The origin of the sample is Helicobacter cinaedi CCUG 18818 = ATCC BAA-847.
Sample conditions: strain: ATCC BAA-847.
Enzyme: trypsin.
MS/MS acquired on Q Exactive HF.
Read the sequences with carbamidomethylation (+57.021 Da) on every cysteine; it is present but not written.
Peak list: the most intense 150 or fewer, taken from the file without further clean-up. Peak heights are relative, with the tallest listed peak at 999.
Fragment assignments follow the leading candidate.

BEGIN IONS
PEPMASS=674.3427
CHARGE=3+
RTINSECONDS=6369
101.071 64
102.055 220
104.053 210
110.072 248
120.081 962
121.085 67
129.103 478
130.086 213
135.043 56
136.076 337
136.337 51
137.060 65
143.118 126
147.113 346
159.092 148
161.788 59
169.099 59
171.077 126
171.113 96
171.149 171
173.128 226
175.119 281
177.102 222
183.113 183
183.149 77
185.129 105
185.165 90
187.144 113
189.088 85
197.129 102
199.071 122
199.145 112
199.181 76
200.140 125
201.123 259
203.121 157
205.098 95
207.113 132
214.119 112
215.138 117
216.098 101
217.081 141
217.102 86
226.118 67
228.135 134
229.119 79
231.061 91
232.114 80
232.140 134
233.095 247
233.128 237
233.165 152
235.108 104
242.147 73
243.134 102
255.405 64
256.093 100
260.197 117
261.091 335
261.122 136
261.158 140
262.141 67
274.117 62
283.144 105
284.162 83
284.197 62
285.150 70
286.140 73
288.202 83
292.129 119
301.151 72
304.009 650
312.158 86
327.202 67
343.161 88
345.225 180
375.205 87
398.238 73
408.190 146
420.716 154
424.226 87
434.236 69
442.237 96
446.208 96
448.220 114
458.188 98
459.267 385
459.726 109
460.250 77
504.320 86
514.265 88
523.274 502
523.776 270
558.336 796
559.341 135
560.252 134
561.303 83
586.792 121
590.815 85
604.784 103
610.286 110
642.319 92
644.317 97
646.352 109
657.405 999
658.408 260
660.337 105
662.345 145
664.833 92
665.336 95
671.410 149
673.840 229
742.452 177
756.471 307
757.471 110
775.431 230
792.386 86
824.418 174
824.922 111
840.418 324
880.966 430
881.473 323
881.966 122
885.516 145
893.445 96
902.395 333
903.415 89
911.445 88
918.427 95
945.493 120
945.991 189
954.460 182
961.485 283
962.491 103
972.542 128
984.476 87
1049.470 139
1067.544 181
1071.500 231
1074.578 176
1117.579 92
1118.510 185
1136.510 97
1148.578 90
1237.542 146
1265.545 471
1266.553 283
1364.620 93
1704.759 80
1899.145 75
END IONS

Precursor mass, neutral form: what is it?
2020.006 Da = 3 × (m/z − 1.00728).

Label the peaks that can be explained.
102.06 [imm(E)], 104.05 [imm(M)], 120.08 [imm(F)], 121.09 [imm(F) M+1], 175.12 [y1], 232.14 [y2], 233.10 [a2], 261.09 [b2], 327.20 [internal VNI], 345.23 [y3], 442.24 [y4-NH3], 459.27 [y4], 558.34 [y5], 559.34 [y5 M+1], 644.32 [b5], 657.41 [y6], 658.41 [y6 M+1], 756.47 [y7], 757.47 [y7 M+1], 824.42 [y14^2], 824.92 [y14^2 M+1], 880.97 [y15^2], 881.47 [y15^2 M+1], 885.52 [y8], 902.40 [b7], 945.49 [y16^2], 945.99 [y16^2 M+1], 972.54 [y9], 1049.47 [b8], 1136.51 [b9], 1237.54 [a10], 1265.55 [b10], 1266.55 [b10 M+1], 1364.62 [b11]

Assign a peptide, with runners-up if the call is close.
MEINREEFSEVVVNIGR (prob. 99%)